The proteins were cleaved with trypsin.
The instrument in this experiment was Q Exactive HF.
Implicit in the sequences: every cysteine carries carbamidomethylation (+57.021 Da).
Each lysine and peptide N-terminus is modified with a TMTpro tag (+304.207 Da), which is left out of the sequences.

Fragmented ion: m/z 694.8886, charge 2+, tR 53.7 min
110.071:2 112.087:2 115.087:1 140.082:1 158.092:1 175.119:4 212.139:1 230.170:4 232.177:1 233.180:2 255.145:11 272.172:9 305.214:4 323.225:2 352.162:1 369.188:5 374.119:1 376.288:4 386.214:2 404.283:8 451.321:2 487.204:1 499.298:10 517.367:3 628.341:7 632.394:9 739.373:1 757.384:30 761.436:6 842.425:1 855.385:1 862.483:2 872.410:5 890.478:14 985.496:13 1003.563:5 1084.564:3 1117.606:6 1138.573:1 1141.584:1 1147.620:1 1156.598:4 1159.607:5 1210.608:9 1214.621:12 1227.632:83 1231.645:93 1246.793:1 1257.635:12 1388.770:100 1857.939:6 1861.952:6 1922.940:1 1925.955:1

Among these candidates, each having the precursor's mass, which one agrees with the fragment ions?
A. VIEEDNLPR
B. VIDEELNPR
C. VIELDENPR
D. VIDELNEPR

Result: B, VIDEELNPR. Per candidate, the matched b and y ions number 9 for A, 15 for B, 9 for C and 11 for D.

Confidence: very strong, 99%
Ions assigned: 112.087 = Imm-R-NH3; 158.092 = y_1-NH3; 175.119 = y_1; 255.145 = y_2-NH3; 272.172 = y_2; 305.214 = cleaved tag; 369.188 = y_3-NH3; 374.119 = int DEE; 376.288 = a_1; 386.214 = y_3; 404.283 = b_1; 487.204 = int IDEE; 499.298 = y_4; 517.367 = b_2; 628.341 = y_5; 632.394 = b_3; 739.373 = y_6-H2O; 757.384 = y_6; 761.436 = b_4; 855.385 = y_7-NH3; 862.483 = a_5; 872.410 = y_7; 890.478 = b_5; 985.496 = y_8; 1003.563 = b_6; 1117.606 = b_7; 1388.770 = precursor